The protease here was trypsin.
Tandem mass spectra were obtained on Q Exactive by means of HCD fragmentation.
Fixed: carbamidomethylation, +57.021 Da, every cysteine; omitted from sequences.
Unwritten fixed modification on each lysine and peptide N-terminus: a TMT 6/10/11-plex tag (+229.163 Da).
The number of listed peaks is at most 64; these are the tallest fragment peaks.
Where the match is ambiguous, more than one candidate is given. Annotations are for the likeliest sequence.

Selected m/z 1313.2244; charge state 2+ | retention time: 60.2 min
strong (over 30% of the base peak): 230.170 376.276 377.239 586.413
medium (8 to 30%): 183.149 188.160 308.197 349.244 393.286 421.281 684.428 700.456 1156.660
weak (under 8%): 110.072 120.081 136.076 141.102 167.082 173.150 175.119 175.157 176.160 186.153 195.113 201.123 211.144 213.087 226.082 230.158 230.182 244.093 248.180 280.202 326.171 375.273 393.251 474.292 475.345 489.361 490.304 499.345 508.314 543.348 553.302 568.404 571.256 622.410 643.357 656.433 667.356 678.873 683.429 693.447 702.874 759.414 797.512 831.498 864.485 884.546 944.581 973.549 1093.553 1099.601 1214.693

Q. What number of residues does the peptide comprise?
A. Residue count: 19.

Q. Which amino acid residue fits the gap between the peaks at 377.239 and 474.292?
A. It works out to 97.053, which fits proline (P) (residue mass 97.053).

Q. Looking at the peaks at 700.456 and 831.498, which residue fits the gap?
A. Gap: 131.042 | Match: methionine (M) | Residue mass: 131.040

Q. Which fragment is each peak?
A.
* 230.170 = intact tag
* 376.276 = y1+
* 586.413 = y3+
* 377.239 = b1+
* 349.244 = a1+
* 308.197 = int. PPL
* 684.428 = b4+
* 1156.660 = y8+
* 421.281 = int. PPLI
* 183.149 = int. PL-CO
* 700.456 = y4+
* 474.292 = b2+
* 944.581 = y6+
* 656.433 = a4+
* 211.144 = int. PL
* 213.087 = int. DP
* 508.314 = int. PPLIS
* 797.512 = b5+
* 489.361 = y2+
* 195.113 = int. PP
* 120.081 = imm(F)
* 884.546 = b6+
* 831.498 = y5+
* 326.171 = int. PDL
* 201.123 = int. IS
* 683.429 = y4-NH3+
* 226.082 = int. NE-H2O
* 244.093 = int. NE
* 568.404 = y3-H2O+
* 571.256 = int. PDLMN
* 543.348 = a3+

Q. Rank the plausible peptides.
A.
1. FPPLISINENDPDLMNPIK, firm

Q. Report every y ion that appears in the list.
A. y1, y2, y3, y4, y5, y6 and y8.

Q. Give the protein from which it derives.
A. NADH-ubiquinone oxidoreductase chain 5 (Mtnd5, P03921), residues 437 to 455 (shared; other genes: 4).